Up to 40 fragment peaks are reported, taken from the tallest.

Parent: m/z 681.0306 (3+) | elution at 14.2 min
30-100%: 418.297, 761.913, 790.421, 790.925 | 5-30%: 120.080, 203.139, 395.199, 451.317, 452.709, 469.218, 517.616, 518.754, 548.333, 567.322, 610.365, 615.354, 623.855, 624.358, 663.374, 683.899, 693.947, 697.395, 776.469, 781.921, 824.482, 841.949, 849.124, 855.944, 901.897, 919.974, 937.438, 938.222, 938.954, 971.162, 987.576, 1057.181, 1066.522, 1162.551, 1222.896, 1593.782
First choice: [TMTpro]-IPDRPYSLFEGMAGAI
Reliability: 0.99
PTMs: a TMTpro tag on the N-terminus
Precursor error: +1.2 ppm
Explained intensity: 58%
Backbone bonds with an ion: 8 of 15
Taxon: Homo sapiens
Ions assigned: {"y2": 203.139, "b1": 418.297, "b7 2+": 567.322, "b8 2+": 623.855, "b9 2+": 697.395, "b10 2+": 761.913, "b11 2+": 790.421, "b12 2+": 855.944, "b14 2+": 919.974, "b8-NH3 2+": 615.354, "b11-NH3 2+": 781.921, "imm F": 120.080, "b8 2+ 13C": 624.358, "b11 2+ 13C": 790.925}

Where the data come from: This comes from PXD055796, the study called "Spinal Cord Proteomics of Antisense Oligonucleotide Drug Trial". The sample was prepared from Homo sapiens. Recorded for this sample: run type: fraction series; material: spinal cord tissue; extract: high-pH reversed-phase peptide fraction; fraction: 06. The protein sample was treated with trypsin for digestion. For these measurements the instrument was Orbitrap Astral and fragmentation was done by HCD.